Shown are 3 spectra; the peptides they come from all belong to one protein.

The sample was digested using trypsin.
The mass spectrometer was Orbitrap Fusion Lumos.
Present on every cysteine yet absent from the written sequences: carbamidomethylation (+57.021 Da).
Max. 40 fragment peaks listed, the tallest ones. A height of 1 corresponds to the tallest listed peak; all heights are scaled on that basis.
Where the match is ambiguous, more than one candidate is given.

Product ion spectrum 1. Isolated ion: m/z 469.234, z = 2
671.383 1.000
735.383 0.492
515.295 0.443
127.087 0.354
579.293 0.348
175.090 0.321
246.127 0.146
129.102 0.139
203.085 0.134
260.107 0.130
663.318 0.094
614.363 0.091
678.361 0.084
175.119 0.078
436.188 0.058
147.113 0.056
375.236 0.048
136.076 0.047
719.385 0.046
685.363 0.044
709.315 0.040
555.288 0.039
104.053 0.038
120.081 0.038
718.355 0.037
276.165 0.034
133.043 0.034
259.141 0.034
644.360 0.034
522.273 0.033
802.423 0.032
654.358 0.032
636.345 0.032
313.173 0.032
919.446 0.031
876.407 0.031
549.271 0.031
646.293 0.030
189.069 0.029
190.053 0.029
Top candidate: AMGVGM(ox)VTR [high]
Fragment matches:
- 671.38: y7-CH4SO
- 735.38: y7
- 515.30: y5-CH4SO
- 579.29: y5
- 175.09: a2
- 203.09: b2
- 260.11: b3
- 614.36: y6-CH4SO
- 678.36: y6
- 175.12: y1
- 375.24: y3
- 104.05: M immonium
- 718.36: y7-NH3
- 276.17: y2
- 259.14: y2-NH3
- 522.27: y4
- 802.42: y8-CH4SO

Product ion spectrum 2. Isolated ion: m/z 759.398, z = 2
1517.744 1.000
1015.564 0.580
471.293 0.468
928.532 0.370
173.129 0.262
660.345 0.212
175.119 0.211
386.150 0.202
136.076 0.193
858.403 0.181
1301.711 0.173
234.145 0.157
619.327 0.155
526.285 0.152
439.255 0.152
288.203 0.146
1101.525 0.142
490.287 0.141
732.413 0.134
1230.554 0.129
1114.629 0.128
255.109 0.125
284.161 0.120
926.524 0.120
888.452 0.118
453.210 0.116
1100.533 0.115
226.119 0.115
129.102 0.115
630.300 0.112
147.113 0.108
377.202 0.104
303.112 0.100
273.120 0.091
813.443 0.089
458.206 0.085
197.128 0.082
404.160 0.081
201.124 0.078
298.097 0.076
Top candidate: MGNTVSPVIELTEK [high]
Fragment matches:
- 1015.56: y9
- 928.53: y8
- 386.15: b4-H2O
- 619.33: y5
- 439.26: int PVIE
- 490.29: y4
- 732.41: y6
- 1114.63: y10
- 255.11: int GNT-H2O
- 284.16: int VSP
- 129.10: y1-H2O
- 147.11: y1
- 377.20: y3
- 303.11: b3
- 273.12: int GNT
- 404.16: b4

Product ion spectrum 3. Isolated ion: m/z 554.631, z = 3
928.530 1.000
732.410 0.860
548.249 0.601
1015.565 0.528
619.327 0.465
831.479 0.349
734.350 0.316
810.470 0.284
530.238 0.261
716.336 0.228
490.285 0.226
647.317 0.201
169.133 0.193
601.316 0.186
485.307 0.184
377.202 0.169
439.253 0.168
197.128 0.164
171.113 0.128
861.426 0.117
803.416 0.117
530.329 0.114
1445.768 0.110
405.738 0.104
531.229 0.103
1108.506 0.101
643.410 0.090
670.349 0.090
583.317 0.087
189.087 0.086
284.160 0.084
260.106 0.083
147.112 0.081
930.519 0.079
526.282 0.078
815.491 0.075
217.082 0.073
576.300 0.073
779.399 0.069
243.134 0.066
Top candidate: KM(ox)GNTVSPVIELTEK [high]
Fragment matches:
- 928.53: y8
- 732.41: y6
- 548.25: b5
- 1015.57: y9
- 619.33: y5
- 831.48: y7
- 734.35: b7
- 530.24: b5-H2O
- 716.34: b7-H2O
- 490.29: y4
- 647.32: b6
- 169.13: int PV-CO
- 601.32: y5-H2O
- 377.20: y3
- 439.25: int PVIE
- 197.13: int PV
- 670.35: b7-CH4SO
- 583.32: b6-CH4SO
- 284.16: int VSP
- 147.11: y1
- 243.13: int IE

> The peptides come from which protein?
Fatty acid-binding protein, muscle (g.21236, A0A1B6H228, Cuerna arida).

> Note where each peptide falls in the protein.
AMGVGMVTR (5-13), KMGNTVSPVIELTEK (14-28), MGNTVSPVIELTEK (15-28).

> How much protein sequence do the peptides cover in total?
The coverage comes to 24 of 115 residues, or 21%.